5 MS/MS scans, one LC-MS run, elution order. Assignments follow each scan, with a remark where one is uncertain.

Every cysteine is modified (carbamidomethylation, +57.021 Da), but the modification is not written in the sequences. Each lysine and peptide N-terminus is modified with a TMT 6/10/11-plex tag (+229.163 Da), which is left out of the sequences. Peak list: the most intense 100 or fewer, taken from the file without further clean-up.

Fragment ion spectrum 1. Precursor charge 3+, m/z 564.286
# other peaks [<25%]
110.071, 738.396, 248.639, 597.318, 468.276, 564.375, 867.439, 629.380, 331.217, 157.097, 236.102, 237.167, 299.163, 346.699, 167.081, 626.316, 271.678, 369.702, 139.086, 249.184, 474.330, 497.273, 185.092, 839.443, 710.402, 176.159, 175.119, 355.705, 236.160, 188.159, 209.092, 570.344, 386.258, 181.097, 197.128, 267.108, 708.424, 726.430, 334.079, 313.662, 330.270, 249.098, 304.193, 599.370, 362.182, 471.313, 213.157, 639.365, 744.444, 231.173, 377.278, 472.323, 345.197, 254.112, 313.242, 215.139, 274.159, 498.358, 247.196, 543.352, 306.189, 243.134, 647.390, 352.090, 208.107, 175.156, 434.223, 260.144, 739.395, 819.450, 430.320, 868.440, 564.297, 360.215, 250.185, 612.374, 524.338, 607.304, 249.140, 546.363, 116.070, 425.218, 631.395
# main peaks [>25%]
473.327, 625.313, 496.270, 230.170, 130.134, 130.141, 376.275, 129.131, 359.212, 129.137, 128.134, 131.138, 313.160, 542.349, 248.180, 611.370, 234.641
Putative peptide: EHELEPSS[+79.9663]PK
Probability: 90%
Other possibilities: EHELEPS[+79.9663]SPK [10%]
The peaks do not settle the modification site.
Peak identities (top candidate):
110.071 → Imm-H
128.134 → tag reporter
129.131 → tag reporter
129.137 → tag reporter
130.134 → tag reporter
130.141 → tag reporter
131.138 → tag reporter
157.097 → internal-PS-CO
167.081 → internal-PS-H2O
185.092 → internal-PS
215.139 → internal-EL-CO
230.170 → whole tag
231.173 → whole tag iso1
237.167 → y2++
243.134 → internal-EL
248.639 → b2++
249.098 → internal-HE-H2O
249.140 → b2++ iso1
267.108 → internal-HE
271.678 → y3-H3PO4++
313.160 → b3++
313.662 → b3++ iso1
331.217 → a1+
334.079 → internal-PSS[+79.9663]-H2O
352.090 → internal-PSS[+79.9663]
359.212 → b1+
360.215 → b1+ iso1
369.702 → b4++
376.275 → y1+
377.278 → y1+ iso1
425.218 → b5-H2O++
434.223 → b5++
468.276 → a2+
473.327 → y2+
474.330 → y2+ iso1
496.270 → b2+
497.273 → b2+ iso1
542.349 → y3-H3PO4+
543.352 → y3-H3PO4+ iso1
597.318 → a3+
607.304 → b3-H2O+
625.313 → b3+
626.316 → b3+ iso1
629.380 → y4-H3PO4+
710.402 → a4+
726.430 → y5-H3PO4+
738.396 → b4+
739.395 → b4+ iso1
839.443 → a5+
867.439 → b5+
868.440 → b5+ iso1

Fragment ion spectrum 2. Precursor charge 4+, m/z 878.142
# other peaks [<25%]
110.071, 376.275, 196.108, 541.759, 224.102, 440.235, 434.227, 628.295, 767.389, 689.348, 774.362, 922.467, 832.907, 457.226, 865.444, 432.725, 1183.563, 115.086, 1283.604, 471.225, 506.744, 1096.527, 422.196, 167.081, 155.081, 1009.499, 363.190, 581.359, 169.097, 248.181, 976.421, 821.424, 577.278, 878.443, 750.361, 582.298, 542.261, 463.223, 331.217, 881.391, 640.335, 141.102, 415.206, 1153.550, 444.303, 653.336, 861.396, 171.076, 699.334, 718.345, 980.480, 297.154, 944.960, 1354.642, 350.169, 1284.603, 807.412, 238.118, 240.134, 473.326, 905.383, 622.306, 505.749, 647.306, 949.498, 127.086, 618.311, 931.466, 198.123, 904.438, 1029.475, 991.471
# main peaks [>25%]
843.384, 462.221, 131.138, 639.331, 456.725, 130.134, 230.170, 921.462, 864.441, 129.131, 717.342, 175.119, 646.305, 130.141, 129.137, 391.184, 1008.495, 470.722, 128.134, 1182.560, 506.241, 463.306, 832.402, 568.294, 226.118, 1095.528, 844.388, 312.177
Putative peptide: CAPSAGS[+79.9663]PAAAVGRES[+79.9663]PGAAATSSSGPQAQQHR at M+1
Probability: 75%
Other possibilities: CAPS[+79.9663]AGS[+79.9663]PAAAVGRESPGAAATSSSGPQAQQHR at M+1 [10%]
The peaks do not settle the modification site.
Peak identities (top candidate):
110.071 → Imm-H
128.134 → tag reporter
129.131 → tag reporter
129.137 → tag reporter
130.134 → tag reporter
130.141 → tag reporter
131.138 → tag reporter
175.119 → y1+
226.118 → internal-PGA
230.170 → whole tag
240.134 → internal-PAA
297.154 → internal-PQA
312.177 → y2+
432.725 → y7++
440.235 → y3+
568.294 → y4+
622.306 → y5-NH3+
639.331 → y5+
640.335 → y5+ iso1
750.361 → y6-NH3+
767.389 → y6+
864.441 → y7+
865.444 → y7+ iso1
904.438 → y8-NH3+
921.462 → y8+
922.467 → y8+ iso1
991.471 → y9-NH3+
1008.495 → y9+
1009.499 → y9+ iso1
1095.528 → y10+
1096.527 → y10+ iso1
1182.560 → y11+
1183.563 → y11+ iso1
1283.604 → y12+
1284.603 → y12+ iso1
1354.642 → y13+

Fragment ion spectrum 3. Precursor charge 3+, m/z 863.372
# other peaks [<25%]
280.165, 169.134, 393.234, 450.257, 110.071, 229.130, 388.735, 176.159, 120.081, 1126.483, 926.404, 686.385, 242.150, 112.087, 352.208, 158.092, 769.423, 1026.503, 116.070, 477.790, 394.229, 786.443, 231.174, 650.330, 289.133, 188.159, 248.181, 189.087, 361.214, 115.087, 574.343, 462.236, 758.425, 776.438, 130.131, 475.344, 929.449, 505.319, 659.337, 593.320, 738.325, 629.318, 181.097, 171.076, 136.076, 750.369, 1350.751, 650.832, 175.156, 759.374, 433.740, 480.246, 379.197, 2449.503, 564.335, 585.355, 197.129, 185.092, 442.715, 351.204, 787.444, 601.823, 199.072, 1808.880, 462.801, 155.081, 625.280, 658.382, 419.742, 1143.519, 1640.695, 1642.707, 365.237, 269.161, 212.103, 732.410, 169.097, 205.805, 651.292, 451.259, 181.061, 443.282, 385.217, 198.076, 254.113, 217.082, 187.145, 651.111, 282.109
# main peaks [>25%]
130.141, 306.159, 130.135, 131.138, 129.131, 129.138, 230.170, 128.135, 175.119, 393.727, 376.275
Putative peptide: YGPRT[+79.9663]PVSDDAESTSM[+15.9949]FDMR at M+1
Probability: 75%
Peak identities:
112.087 → Imm-R-NH3
120.081 → Imm-F
128.135 → tag reporter
129.131 → tag reporter
129.138 → tag reporter
130.131 → tag reporter
130.135 → tag reporter
130.141 → tag reporter
131.138 → tag reporter
136.076 → Imm-Y
158.092 → y1-NH3+
175.119 → y1+
230.170 → whole tag
231.174 → whole tag iso1
289.133 → y2-NH3+
306.159 → y2+
352.208 → b4++
365.237 → a1+
393.234 → b1+
393.727 → b5-H3PO4++
394.229 → b5-H3PO4++ iso1
442.715 → b5++
450.257 → b2+
451.259 → b2+ iso1
650.330 → b10-H3PO4++
650.832 → b10-H3PO4++ iso1
651.292 → y5-CH4SO+
686.385 → b4-NH3+
738.325 → y6-CH4SO+
750.369 → b12-H3PO4++
786.443 → b5-H3PO4+
787.444 → b5-H3PO4+ iso1
926.404 → y8-CH4SO+
1126.483 → y10-CH4SO+

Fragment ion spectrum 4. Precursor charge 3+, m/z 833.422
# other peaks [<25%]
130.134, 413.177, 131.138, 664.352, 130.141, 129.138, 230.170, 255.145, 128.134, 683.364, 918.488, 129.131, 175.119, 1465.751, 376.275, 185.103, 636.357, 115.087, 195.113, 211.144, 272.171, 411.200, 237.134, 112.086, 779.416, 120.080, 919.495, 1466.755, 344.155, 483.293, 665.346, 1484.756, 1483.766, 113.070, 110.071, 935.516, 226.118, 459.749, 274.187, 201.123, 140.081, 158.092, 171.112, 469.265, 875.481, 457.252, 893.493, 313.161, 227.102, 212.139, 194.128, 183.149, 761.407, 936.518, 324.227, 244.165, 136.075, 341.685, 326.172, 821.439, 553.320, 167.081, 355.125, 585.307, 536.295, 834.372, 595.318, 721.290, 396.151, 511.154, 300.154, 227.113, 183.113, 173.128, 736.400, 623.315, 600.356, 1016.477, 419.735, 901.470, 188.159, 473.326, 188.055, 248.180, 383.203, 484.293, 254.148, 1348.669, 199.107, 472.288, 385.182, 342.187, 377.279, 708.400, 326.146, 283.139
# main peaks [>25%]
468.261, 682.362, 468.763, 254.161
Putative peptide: EGVLTREDRPGGHIVAET[+79.9663]PR
Probability: 20%
Other possibilities: LVS[+79.9663]GVLGSALTSGGPSLSAMGNGR at M+1 [10%]
More than one peptide fits the precursor and some of the fragments.
Peak identities (top candidate):
110.071 → Imm-H
112.086 → Imm-R-NH3
128.134 → tag reporter
129.131 → tag reporter
129.138 → tag reporter
130.134 → tag reporter
130.141 → tag reporter
131.138 → tag reporter
158.092 → y1-NH3+
175.119 → y1+
230.170 → whole tag
254.161 → y2-H2O+
255.145 → y2-NH3+
272.171 → y2+
636.357 → y12-H3PO4++

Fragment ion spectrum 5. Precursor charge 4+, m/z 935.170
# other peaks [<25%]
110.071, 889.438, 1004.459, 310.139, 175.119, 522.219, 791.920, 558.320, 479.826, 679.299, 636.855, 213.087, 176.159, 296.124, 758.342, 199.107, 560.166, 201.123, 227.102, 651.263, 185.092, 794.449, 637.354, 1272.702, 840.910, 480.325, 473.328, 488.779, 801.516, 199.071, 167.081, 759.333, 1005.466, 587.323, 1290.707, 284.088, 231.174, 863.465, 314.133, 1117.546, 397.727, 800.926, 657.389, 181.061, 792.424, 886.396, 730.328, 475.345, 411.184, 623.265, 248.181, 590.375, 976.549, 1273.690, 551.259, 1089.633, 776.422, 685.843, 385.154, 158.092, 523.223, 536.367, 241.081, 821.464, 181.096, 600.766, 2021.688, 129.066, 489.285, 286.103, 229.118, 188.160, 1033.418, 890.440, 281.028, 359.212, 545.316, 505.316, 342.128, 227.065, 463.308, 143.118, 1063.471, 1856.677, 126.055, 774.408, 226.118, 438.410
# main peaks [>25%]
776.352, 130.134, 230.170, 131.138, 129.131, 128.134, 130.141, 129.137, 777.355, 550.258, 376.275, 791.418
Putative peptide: RGDVHS[+79.9663]LLS[+79.9663]NPPDPDEPSESTLDIPEGGSSSR at M+1
Probability: 60%
Other possibilities: RGDVHS[+79.9663]LLSNPPDPDEPS[+79.9663]ESTLDIPEGGSSSR at M+1 [10%]; RGDVHS[+79.9663]LLSNPPDPDEPSES[+79.9663]TLDIPEGGSSSR at M+1 [10%]; RGDVHS[+79.9663]LLSNPPDPDEPSEST[+79.9663]LDIPEGGSSSR at M+1 [5%]
The peaks do not settle the modification site.
Peak identities (top candidate):
110.071 → Imm-H
128.134 → tag reporter
129.131 → tag reporter
129.137 → tag reporter
130.134 → tag reporter
130.141 → tag reporter
131.138 → tag reporter
158.092 → y1-NH3+
175.119 → y1+
230.170 → whole tag
231.174 → whole tag iso1
296.124 → internal-EPS-H2O
310.139 → internal-PPD
314.133 → internal-EPS
342.128 → internal-PDE
397.727 → b5++
488.779 → b7-H3PO4++
522.219 → internal-PPDPD
523.223 → internal-PPDPD iso1
545.316 → b8-H3PO4++
550.258 → y6+
551.259 → y6+ iso1
558.320 → b3+
651.263 → internal-PPDPDE
657.389 → b4+
679.299 → y7+
685.843 → b10-H3PO4++
758.342 → y8-H2O+
759.333 → y8-NH3+
776.352 → y8+
777.355 → y8+ iso1
794.449 → b5+
863.465 → b6-H3PO4+
889.438 → y9+
890.440 → y9+ iso1
976.549 → b7-H3PO4+
1004.459 → y10+
1005.466 → y10+ iso1
1089.633 → b8-H3PO4+
1117.546 → y11+

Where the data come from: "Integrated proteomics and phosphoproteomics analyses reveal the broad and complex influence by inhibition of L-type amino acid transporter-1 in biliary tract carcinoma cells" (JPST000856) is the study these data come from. In terms of species, the sample is from Homo sapiens. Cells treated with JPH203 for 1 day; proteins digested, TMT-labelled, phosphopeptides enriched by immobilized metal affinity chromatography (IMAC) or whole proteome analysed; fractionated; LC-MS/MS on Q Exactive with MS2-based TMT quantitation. Digestion enzyme: trypsin. The experiment used Q Exactive as its mass spectrometer.